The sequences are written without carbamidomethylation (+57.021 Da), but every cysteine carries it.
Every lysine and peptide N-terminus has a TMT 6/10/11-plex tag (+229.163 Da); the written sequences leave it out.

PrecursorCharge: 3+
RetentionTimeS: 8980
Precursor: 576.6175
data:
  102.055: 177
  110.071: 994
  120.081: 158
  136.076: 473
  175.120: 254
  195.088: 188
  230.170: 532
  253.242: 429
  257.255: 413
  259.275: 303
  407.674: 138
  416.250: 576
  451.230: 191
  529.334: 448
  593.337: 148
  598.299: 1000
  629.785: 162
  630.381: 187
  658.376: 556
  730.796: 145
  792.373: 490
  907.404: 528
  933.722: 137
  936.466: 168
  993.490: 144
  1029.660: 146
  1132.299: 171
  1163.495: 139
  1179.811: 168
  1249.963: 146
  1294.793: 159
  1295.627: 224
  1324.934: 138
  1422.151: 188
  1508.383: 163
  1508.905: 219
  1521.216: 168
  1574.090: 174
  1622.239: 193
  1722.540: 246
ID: WIEYN[Deamidated]GHFFER - confident, 99%
Formula: C80[13C]4H111N18[15N]O21; Calculated mass: 1726.8306 Da; Error: +0.0 ppm; Cleavages seen: 9 of 10; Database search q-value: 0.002
Annotation:
598.299  y4
110.071  imm H
416.250  b1
658.376  b3
230.170  cleaved tag
907.404  y7
792.373  y6
136.076  imm Y
529.334  b2
175.120  y1
451.230  y3
195.088  GH internal
630.381  a3
102.055  imm E
936.466  b5
120.081  imm F
993.490  b6

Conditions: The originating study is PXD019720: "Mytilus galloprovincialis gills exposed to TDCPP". Biological source: Mytilus galloprovincialis. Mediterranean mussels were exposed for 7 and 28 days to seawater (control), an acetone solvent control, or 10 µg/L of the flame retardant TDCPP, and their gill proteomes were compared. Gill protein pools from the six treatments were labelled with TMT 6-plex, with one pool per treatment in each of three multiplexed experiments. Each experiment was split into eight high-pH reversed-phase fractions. Recorded for this sample: run type: fraction series; material: gills; mixed conditions: control, solvent control (acetone) and TDCPP 10 µg/L at 7 and 28 days; extract: high pH reversed-phase peptide fraction; fraction: fraction 6. Proteins were digested with trypsin. Recorded on LTQ Orbitrap Elite.